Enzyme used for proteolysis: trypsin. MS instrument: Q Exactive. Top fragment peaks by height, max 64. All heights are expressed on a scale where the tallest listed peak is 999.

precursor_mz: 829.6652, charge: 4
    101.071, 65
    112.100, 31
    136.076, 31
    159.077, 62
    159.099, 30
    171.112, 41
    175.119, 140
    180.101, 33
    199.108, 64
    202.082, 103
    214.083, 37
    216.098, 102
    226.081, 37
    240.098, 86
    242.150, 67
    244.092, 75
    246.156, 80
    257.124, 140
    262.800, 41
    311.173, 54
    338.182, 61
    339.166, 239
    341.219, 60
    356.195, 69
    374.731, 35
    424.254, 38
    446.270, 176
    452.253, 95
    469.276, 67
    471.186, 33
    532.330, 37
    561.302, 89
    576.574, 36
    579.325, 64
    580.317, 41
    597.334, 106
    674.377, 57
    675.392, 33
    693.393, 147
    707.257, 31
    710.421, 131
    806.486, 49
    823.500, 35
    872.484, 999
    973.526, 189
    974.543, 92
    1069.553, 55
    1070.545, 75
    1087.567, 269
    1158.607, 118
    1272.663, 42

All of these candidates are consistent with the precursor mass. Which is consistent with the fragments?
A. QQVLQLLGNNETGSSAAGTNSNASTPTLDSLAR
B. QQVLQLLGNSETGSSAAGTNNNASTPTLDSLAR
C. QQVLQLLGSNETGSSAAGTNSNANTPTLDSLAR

Option: C; peptide: QQVLQLLGSNETGSSAAGTNSNANTPTLDSLAR.

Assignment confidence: near certain
Fragment matches: 872.48 (y8), 1087.57 (y10), 339.17 (b3-NH3), 973.53 (y9), 446.27 (y4), 693.39 (b6-NH3), 257.12 (b2), 175.12 (y1), 710.42 (b6), 1158.61 (y11), 597.33 (b5), 202.08 (internal-SN), 216.10 (internal-TN), 452.25 (b4-NH3), 561.30 (y5), 240.10 (b2-NH3), 246.16 (y2), 244.09 (internal-NE), 1070.55 (y10-NH3), 356.20 (b3), 469.28 (b4), 242.15 (internal-LQ), 101.07 (a1), 199.11 (internal-TP), 579.33 (b5-H2O), 159.08 (internal-TG), 338.18 (b3-H2O), 341.22 (internal-QVL), 674.38 (y6), 1069.55 (y10-H2O), 806.49 (b7-NH3), 1272.66 (y12), 171.11 (internal-LG), 580.32 (b5-NH3), 226.08 (internal-NE-H2O), 823.50 (b7)